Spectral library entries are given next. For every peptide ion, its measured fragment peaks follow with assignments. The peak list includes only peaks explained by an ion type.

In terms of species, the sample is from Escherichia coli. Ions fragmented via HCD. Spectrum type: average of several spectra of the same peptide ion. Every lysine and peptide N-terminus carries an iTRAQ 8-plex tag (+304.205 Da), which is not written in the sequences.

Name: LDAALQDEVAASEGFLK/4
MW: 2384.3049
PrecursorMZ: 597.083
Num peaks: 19
101.072 10 immonium Q
102.056 25 immonium E
242.152 8 internal-VAA
274.106 6 internal-SEG
282.706 6 y2^2
305.213 14 cleaved tag
344.148 8 internal-DEV
357.179 4 internal-LQD
373.139 10 internal-QDE
418.297 23 b1
451.319 100 y1
533.325 28 b2
564.405 49 y2
604.364 36 b3
711.479 5 y3
768.495 9 y4
788.489 21 b5
916.544 9 b6
1160.618 12 b8
Estimated confidence: secure

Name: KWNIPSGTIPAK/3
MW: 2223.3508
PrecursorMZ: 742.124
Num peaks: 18
305.212 24 cleaved tag
310.209 10 y3^2
343.164 9 internal-PSGT
369.260 22 b1^2
451.319 52 y1
462.302 11 b2^2
505.326 11 y2-17
519.323 100 b3^2
522.358 13 y2
575.865 37 b4^2
619.411 81 y3
737.521 11 b1
737.940 14 b8-18^2
738.432 9 b8-17^2
746.945 10 b8^2
1037.642 13 b3
1074.657 19 y8
1150.726 10 b4
Estimated confidence: secure

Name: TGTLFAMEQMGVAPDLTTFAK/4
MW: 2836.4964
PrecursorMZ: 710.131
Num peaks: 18
101.072 28 immonium Q
102.056 41 immonium E
104.054 75 immonium M
284.127 22 internal-APD
305.212 29 cleaved tag
326.175 24 internal-PDL
451.320 100 y1
522.358 79 y2
564.332 25 b3
669.428 35 y3
677.423 55 b4
770.473 22 y4
824.488 50 b5
871.525 16 y5
895.526 87 b6
1026.567 28 b7
1155.611 19 b8
1196.689 11 y8
Estimated confidence: secure

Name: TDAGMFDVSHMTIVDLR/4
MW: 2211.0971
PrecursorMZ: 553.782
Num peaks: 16
104.054 48 immonium M
110.072 58 immonium H
158.094 8 y1-17
175.120 43 y1
288.205 100 y2
305.211 13 cleaved tag
502.299 5 y4
503.280 15 b2-18
521.288 74 b2
592.325 10 b3
615.389 5 y5
649.350 41 b4
716.434 18 y6
847.483 17 y7
848.473 13 y7 13C
1071.579 8 y9
Estimated confidence: secure

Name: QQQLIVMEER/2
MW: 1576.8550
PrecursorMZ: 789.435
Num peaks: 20
101.072 16 immonium Q
158.094 22 y1-17
175.121 100 y1
287.137 12 y2-17
304.164 75 y2
305.212 39 cleaved tag
405.276 16 a1
433.272 73 b1
561.333 20 b2
564.254 13 y4
663.319 28 y5
689.395 28 b3
776.405 23 y6
780.927 19 prec-17^2
802.474 25 b4
889.491 25 y7
1014.634 13 b6
1017.548 21 y8
1128.583 19 y9-17
1145.611 46 y9
Estimated confidence: secure